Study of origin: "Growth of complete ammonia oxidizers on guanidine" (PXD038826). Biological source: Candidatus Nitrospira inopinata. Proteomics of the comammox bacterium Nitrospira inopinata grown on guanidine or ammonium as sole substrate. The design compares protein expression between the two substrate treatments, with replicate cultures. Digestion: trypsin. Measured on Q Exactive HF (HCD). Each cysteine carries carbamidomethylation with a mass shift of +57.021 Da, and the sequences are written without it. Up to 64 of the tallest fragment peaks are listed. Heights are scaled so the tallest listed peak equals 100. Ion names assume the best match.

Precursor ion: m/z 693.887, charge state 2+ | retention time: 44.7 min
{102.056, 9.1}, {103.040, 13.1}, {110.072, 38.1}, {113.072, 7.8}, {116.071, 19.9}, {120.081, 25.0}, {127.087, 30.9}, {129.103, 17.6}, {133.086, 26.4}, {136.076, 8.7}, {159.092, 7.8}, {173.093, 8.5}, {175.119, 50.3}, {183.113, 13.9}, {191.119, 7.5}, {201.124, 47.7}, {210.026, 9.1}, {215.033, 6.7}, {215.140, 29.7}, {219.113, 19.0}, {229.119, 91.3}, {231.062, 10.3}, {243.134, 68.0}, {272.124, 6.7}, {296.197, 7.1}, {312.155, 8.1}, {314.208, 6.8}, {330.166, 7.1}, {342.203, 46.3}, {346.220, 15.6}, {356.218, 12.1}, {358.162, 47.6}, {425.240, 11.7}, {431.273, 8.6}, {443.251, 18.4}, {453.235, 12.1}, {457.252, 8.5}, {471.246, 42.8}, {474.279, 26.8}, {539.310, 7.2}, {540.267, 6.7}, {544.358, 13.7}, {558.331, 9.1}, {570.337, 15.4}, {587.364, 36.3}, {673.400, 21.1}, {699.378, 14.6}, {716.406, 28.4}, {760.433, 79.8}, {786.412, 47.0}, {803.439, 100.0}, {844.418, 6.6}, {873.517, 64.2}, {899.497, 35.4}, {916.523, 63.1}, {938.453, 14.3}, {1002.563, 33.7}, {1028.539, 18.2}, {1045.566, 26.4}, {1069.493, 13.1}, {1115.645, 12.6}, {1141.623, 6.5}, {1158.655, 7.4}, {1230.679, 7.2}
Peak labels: 803.439 [y6]; 229.119 [b2]; 243.134 [internal LE]; 916.523 [y7]; 175.119 [y1]; 201.124 [a2]; 358.162 [internal DLE]; 786.412 [y6-NH3]; 342.203 [b3]; 471.246 [b4]; 587.364 [y4]; 899.497 [y7-NH3]; 215.140 [internal LE-CO]; 716.406 [y5]; 474.279 [y3]; 1045.566 [y8]; 443.251 [a4]; 1028.539 [y8-NH3]; 346.220 [y2]; 570.337 [y4-NH3]; 699.378 [y5-NH3]; 356.218 [internal LEL]; 453.235 [b4-H2O]; 102.056 [immonium E]; 457.252 [y3-NH3]; 312.155 [internal ELS-H2O]; 1158.655 [y9]; 330.166 [internal ELS]; 314.208 [a3]; 1141.623 [y9-NH3]
Peptide: LDLELSELQK(carb)R
Assignment confidence: 0.90
Modifications: carbamylation on K10
Intensity explained: 61%
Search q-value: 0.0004
Species: Candidatus Nitrospira